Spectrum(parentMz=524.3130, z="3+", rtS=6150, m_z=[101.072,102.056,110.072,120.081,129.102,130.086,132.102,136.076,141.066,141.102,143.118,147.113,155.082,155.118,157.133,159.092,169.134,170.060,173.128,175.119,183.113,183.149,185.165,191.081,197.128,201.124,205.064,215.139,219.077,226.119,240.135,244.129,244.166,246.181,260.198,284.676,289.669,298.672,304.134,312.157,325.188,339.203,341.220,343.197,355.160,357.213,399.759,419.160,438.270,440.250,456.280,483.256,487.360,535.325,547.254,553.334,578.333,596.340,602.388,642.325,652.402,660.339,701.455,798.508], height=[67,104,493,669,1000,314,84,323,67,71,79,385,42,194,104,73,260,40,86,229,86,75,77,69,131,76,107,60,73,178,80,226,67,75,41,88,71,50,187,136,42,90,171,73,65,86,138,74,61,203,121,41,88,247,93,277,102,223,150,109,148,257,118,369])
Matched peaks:
y1 +K	147.113
y2 +V	246.181
y4 +KL	487.360
y5 +D	602.388
y6 +V	701.455
y7 +P	798.508
y7²⁺	399.759
b2 +M[Oxidation]G	205.064
b3 +V	304.134
b4 +D	419.160
b5 +K	547.254
b6 +I	660.339
y1-H2O	129.102
y1-NH3	130.086
b2-CH4SO	141.066
b3-CH4SO	240.135
b4-CH4SO	355.160
b5-CH4SO	483.256
b6-CH4SO	596.340
b6-H2O	642.325
PVD internal	312.157
VDK internal	343.197
DKI internal	357.213
PVDK internal	440.250
VDKI internal	456.280
PVDKL internal	553.334
PVDKLV internal	652.402
Top hit: M[Oxidation]GVDKIIPVDKLVK
Certainty: high
Competing matches: none found
Calculated monoisotopic mass: 1569.9164 Da; Precursor mass error: +0.5 ppm; Bond coverage: 11 of 13; Protein match: Microtubule-associated protein RP/EB family member 1 (MAPRE1, Q15691); Position in protein: 85-98; Species: Homo sapiens

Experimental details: Species: Homo sapiens. Sample details: material: peripheral blood mononuclear cells; treatment: inflammatory stimulation; extract: cytoplasmic protein fraction; method: Q Exactive, shotgun LC-MS/MS. Digestion: trypsin. The peptide ions were fragmented by HCD.